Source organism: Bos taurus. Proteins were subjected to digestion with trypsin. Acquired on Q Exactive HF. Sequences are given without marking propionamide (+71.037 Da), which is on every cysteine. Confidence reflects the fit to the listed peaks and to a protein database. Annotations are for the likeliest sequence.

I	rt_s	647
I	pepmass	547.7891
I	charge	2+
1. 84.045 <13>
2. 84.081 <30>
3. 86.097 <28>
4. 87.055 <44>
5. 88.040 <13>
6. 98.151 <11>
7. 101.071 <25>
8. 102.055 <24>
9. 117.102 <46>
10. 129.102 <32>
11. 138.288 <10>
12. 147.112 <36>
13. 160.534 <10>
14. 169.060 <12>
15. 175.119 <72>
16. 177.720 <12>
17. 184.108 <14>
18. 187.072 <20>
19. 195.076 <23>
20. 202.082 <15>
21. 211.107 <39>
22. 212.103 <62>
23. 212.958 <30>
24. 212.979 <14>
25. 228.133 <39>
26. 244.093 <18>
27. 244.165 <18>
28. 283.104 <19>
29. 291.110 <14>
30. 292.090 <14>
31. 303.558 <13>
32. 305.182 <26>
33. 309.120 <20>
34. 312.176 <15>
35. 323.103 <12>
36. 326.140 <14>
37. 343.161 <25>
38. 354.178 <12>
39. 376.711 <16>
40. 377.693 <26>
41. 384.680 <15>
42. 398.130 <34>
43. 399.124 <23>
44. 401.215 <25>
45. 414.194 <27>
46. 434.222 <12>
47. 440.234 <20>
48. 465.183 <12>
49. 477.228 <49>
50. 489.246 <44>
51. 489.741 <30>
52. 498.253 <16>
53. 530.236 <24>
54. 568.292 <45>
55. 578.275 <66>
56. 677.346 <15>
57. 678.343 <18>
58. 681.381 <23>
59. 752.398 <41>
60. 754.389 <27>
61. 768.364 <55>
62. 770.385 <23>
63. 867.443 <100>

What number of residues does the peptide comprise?
It has 9 residues.

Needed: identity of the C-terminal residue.
Arginine [R].

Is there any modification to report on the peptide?
No modifications to list.

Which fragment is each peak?
84.045 [immonium Q-NH3] | 86.097 [immonium L/I] | 88.040 [immonium D] | 101.071 [immonium Q] | 175.119 [y1] | 211.107 [b2-NH3] | 228.133 [b2] | 312.176 [y2] | 326.140 [b3-NH3] | 343.161 [b3] | 376.711 [y6(2+)] | 414.194 [b4] | 434.222 [y7(2+)] | 440.234 [y3] | 489.246 [y8-H2O(2+)] | 489.741 [y8-NH3(2+)] | 498.253 [y8(2+)] | 568.292 [y4] | 681.381 [y5] | 867.443 [y7]

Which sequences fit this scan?
VQDAIQQHR
Conf.: very high
Apparently also in the isolation window: EGNDVTGDGTK, charge 2, m/z 546.74; its peaks: 147.112 [y1] | 187.072 [b2] | 305.182 [y3] | 477.228 [y5] | 578.275 [y6] | 677.346 [y7]